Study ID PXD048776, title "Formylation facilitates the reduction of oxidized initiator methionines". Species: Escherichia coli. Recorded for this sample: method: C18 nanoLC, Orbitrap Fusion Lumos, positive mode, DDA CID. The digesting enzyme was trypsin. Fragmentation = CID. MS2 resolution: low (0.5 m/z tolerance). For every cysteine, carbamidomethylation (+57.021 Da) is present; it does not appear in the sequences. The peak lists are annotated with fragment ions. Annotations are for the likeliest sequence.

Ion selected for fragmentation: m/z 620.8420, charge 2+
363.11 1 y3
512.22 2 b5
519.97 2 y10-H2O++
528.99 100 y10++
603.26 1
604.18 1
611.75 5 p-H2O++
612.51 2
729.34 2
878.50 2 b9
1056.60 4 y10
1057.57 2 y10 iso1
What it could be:
  AIPTELPGVDTK (80%)
  something unlisted (20%)